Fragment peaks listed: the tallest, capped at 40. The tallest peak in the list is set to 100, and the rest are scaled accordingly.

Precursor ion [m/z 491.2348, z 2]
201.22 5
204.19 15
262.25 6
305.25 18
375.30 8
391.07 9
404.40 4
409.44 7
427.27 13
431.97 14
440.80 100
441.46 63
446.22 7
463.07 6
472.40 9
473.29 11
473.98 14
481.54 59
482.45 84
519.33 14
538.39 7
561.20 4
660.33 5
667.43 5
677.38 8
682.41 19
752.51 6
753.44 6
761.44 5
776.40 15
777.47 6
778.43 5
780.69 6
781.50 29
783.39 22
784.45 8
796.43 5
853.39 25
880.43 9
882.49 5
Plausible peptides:
1. GAGNYDVTGK - very strong
Chemical formula: C41H64N12O16 | Monoisotopic mass: 980.4563 Da | Matched intensity: 34% | Bonds covered: 7 of 9 | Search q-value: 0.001
Peak assignments: y2 = 204.19, y3 = 305.25, y4 = 404.40, y5 = 519.33, y6 = 682.41, y7 = 796.43, y8 = 853.39, y8 2+ = 427.27, b7 = 677.38, b5-NH3 = 446.22, b6-NH3 = 561.20, b7-NH3 = 660.33, b8-NH3 = 761.44, prec-H2O 2+ = 482.45

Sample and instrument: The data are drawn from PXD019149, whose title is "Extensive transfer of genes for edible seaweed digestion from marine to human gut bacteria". This sample is of Bacteroides thetaiotaomicron origin. Experimental condition: strain: 3731. Digestion was done with trypsin. Spectra from LTQ Orbitrap Classic, fragmentation method CID. The fragment scans are low resolution (about ±0.5 m/z).